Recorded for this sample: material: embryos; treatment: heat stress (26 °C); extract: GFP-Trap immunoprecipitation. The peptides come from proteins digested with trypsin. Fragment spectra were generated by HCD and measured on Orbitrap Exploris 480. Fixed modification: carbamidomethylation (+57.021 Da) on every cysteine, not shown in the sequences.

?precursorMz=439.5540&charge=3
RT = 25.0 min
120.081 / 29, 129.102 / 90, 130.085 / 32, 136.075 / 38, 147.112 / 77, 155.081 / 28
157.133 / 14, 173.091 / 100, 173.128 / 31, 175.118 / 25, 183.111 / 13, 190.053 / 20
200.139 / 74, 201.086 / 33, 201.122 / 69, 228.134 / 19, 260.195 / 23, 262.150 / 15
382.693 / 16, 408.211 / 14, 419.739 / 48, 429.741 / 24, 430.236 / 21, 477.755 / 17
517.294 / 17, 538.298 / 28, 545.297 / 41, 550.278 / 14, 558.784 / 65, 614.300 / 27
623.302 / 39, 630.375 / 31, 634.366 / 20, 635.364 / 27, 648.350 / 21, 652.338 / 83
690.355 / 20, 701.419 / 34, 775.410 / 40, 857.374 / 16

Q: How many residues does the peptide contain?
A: The peptide has 11 residues.

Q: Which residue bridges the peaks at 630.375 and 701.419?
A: Observed difference: 71.044. Matching residue: alanine (A). Residue mass: 71.037.

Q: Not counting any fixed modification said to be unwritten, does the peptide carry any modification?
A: No reportable modification.

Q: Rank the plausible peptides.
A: AEYDHAIEQIK
Confidence: 99%

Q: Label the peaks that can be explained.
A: 129.102 = y_1-H2O | 130.085 = y_1-NH3 | 136.075 = Imm-Y | 147.112 = y_1 | 173.091 = a_2 | 201.086 = b_2 | 260.195 = y_2 | 419.739 = y_7 2+ | 517.294 = y_4 | 550.278 = y_9-NH3 2+ | 558.784 = y_9 2+ | 614.300 = y_10-H2O 2+ | 623.302 = y_10 2+ | 630.375 = y_5 | 701.419 = y_6

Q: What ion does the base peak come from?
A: That peak, m/z 173.091, is a_2: the first 2 residues (AE), charge 1+, minus CO.

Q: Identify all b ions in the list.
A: b2.